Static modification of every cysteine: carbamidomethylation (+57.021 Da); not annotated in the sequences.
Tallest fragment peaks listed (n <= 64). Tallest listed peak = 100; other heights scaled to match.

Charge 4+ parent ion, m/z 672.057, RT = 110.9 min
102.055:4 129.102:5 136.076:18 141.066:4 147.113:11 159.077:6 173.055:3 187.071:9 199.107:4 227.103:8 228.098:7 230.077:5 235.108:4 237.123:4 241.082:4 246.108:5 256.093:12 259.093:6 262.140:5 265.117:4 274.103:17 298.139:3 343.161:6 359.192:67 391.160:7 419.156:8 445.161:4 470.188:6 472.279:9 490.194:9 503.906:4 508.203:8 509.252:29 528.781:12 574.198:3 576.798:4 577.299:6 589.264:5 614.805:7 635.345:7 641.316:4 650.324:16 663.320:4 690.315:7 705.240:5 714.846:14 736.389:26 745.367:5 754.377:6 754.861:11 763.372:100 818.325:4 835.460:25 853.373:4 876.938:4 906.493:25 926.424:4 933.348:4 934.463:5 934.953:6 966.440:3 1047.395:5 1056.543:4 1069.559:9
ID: ADEEEMLDNLPEAGDSRVHNSTQK (prob. 99%)
Cleavages seen: 14 of 23 | Protein: Ubiquitin-conjugating enzyme E2 T (UBE2T, Q9NPD8) | Protein positions: 157-180 | Taxon: Homo sapiens | Measured neutral mass: 2684.199 Da | Order taken from the database: A1-D2, G14-D15, S16-H19, N20-Q23
Peak labels: 147.113: y(1)+ | 577.299: y(5)+ | 528.781: y(9)++ | 614.805: y(11)++ | 650.324: y(12)++ | 714.846: y(13)++ | 763.372: y(14)++ | 509.252: y(14)+++ | 876.938: y(16)++ | 187.071: b(2)+ | 445.161: b(4)+ | 574.198: b(5)+ | 705.240: b(6)+ | 818.325: b(7)+ | 933.348: b(8)+ | 1047.395: b(9)+ | 129.102: y(1)-H2O+ | 359.192: y(3)-NH3+ | 641.316: y(12)-H2O++ | 754.861: y(14)-NH3++ | 159.077: a(2)+ | 173.055: GD internal | 199.107: PE-CO internal | 227.103: PE internal | 230.077: DN internal | 241.082: EE-H2O internal | 259.093: EE internal | 298.139: PEA internal | 343.161: LDN internal | 470.188: PEAGD internal | 102.055: Imm-E

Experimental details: Source organism: Homo sapiens. Recorded for this sample: material: colorectal tissue, microdissected cells (FFPE); clinical group: cancer. Enzyme used for proteolysis: trypsin. Fragmented by HCD.